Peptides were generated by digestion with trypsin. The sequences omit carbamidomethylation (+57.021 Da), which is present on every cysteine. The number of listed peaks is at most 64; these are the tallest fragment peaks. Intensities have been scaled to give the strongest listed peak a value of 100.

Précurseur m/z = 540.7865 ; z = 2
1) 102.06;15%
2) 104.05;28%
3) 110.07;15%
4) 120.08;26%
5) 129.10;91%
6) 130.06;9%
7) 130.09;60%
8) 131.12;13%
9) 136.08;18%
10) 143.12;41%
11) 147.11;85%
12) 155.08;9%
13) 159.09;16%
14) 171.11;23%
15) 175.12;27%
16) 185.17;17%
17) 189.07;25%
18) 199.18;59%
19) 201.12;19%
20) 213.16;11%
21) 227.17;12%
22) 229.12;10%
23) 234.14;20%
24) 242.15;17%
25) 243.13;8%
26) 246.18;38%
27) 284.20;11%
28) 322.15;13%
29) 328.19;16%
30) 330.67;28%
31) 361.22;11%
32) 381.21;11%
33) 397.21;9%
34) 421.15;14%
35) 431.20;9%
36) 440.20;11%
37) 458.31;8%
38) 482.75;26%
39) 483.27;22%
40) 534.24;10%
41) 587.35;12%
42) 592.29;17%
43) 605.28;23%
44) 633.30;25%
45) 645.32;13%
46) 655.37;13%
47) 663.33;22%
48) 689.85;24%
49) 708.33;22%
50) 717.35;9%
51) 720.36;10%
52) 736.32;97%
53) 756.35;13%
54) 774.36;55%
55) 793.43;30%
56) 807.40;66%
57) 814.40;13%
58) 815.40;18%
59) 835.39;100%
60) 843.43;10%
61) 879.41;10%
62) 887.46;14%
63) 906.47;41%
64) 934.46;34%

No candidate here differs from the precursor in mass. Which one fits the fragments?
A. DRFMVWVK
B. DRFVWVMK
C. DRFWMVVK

C, peptide DRFWMVVK. Tally of matched b and y ions: 5 for A, 3 for B and 7 for C.

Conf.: 99%
Annotated peaks:
  104.05 imm(M)
  120.08 imm(F)
  129.10 y1-H2O
  130.09 y1-NH3
  147.11 y1
  159.09 imm(W)
  246.18 y2
  483.27 y7²⁺
  605.28 b4
  708.33 a5
  736.32 b5
  807.40 a6
  835.39 b6
  906.47 a7
  934.46 b7